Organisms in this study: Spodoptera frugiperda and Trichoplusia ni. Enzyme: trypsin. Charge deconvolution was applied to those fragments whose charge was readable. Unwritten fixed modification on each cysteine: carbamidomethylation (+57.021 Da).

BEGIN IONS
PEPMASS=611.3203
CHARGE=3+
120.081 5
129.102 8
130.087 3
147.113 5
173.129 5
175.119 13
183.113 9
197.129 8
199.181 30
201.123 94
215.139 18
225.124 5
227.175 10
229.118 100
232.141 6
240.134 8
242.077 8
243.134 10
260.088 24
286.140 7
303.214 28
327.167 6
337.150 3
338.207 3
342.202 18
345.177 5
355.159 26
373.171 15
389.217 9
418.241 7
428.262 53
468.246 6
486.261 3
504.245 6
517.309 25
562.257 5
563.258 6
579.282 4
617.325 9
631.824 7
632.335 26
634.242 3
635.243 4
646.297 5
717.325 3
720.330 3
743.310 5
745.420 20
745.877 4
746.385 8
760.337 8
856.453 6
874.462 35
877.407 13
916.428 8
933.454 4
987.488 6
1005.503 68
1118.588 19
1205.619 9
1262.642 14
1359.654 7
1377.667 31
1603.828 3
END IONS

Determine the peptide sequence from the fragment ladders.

At charge 3+, a precursor m/z of 611.3203 gives a neutral mass of 1830.939 Da.

For the y series, read from the C-terminus and start from water plus a proton (19.018):
y1 147.113: +128.095 = K
y2 303.214: +156.101 = R
y3 418.241: +115.027 = D
y4 517.309: +99.068 = V
y5 632.335: +115.026 = D
y6 745.420: +113.085 = L/I
y7 874.462: +129.042 = E
y8 1005.503: +131.041 = M
y9 1118.588: +113.085 = L/I
y10 1205.619: +87.031 = S
y11 1262.642: +57.023 = G
y12 1377.667: +115.025 = D
y14 1603.828: +226.161 = a gap consistent with L/I + L/I
What is left from the last y ion to MH+: 228.12 = maybe D + L/I, or E + V; order not shown

Beginning at a proton (1.007), read the b ions from the N-terminus:
b2 229.118: +228.111 = maybe D + L/I, or E + V, or M + P; order not shown
b3 342.202: +113.084 = L/I

From b 342.202, y 1377.667 and the neutral mass: 113.08 = L/I

Together the steps give <228.111>LLDGSLMELDVDRK, with each open stretch written as its mass. Leu and Ile weigh the same, so both are written L.

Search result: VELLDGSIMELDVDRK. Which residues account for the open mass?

228.111 Da is VE, whose residues add up to 228.111.
The whole peptide comes to 1830.940 Da, against 1830.939 measured.

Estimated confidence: 0.99
Peaks accounted for:
129.102,y1-H2O+
130.087,y1-NH3+
147.113,y1+
199.181,internal LL-CO
201.123,a2+
215.139,internal EL-CO
225.124,internal EL-H2O
227.175,internal LL
229.118,b2+
242.077,internal DGS-H2O
243.134,internal EL
260.088,internal DGS
286.140,internal LDG
303.214,y2+
342.202,b3+
373.171,internal LDGS
418.241,y3+
517.309,y4+
631.824,y11++
632.335,y5+
745.420,y6+
745.877,y13++
856.453,y7-H2O+
874.462,y7+
987.488,y8-H2O+
1005.503,y8+
1118.588,y9+
1205.619,y10+
1262.642,y11+
1359.654,y12-H2O+
1377.667,y12+
1603.828,y14+